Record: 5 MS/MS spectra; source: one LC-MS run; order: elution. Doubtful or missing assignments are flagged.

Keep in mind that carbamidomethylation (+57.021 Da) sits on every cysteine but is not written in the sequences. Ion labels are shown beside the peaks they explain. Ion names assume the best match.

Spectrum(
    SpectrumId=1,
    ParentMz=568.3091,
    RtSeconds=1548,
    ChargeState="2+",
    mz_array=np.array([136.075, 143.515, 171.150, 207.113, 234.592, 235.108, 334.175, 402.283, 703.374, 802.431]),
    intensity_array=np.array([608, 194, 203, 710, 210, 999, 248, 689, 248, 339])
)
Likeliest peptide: no peptide assigned

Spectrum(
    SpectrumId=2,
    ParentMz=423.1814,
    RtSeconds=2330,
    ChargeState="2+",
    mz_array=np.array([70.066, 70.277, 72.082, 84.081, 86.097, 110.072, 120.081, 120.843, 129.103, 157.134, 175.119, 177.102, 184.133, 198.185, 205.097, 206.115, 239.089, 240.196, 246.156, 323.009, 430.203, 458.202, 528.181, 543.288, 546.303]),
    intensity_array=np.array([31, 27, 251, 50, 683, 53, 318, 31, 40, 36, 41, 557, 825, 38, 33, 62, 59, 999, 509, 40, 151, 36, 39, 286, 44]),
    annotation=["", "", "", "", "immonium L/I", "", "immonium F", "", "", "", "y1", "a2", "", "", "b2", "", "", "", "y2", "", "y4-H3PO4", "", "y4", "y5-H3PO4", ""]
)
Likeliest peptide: GFIS[Phospho]DAR [fair]

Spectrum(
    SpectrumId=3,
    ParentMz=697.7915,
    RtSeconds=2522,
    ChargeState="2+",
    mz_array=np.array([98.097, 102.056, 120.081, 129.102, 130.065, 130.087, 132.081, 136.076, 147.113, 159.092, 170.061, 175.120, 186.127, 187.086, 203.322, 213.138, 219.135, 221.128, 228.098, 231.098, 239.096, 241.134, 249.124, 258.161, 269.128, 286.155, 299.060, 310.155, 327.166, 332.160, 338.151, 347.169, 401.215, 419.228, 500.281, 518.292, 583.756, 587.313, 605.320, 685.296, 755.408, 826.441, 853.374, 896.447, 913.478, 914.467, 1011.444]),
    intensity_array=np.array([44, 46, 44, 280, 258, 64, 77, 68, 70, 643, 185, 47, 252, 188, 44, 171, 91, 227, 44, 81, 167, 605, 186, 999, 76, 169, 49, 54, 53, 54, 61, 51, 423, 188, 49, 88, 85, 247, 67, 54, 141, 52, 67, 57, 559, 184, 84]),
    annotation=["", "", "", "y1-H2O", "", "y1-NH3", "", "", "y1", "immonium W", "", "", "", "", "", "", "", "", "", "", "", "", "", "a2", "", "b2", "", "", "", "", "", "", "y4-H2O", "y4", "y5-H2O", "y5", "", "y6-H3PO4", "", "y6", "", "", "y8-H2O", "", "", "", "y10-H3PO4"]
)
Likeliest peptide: WVS[Phospho]ASVS[Phospho]VGSQK [tentative]; or WVSAS[Phospho]VS[Phospho]VGSQK [speculative]; or WVS[Phospho]ASVSVGS[Phospho]QK [speculative]; or WVSAS[Phospho]VSVGS[Phospho]QK [speculative]
Same sequence; the site is what is uncertain.

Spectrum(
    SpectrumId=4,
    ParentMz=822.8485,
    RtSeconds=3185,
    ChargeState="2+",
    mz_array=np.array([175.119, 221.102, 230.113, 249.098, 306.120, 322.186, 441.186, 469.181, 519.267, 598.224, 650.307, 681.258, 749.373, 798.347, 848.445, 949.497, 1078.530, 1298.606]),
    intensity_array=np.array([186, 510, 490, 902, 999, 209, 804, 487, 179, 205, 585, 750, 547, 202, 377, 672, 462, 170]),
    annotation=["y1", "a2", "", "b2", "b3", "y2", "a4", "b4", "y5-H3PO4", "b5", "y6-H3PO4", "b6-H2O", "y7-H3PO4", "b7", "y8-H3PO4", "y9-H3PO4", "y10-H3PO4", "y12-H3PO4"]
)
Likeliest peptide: [Gln->pyro-Glu]-QHGYETVVMGAS[Phospho]FR [firm]

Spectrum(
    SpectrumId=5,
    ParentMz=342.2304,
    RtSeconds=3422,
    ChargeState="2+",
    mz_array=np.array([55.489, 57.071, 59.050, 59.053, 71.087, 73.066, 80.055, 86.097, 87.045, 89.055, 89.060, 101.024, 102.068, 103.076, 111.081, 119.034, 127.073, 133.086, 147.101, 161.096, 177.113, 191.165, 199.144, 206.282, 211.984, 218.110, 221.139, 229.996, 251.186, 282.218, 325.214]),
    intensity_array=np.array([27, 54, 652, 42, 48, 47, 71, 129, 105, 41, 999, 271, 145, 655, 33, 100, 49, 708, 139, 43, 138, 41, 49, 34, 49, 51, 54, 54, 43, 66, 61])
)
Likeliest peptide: no reliable match

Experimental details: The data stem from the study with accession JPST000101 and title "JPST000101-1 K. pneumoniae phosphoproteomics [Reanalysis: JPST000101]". Sampled organism(s): Klebsiella pneumoniae. The sample: extract: phosphopeptide enrichment. Protein digestion was performed with trypsin. Instrument used: TripleTOF 5600.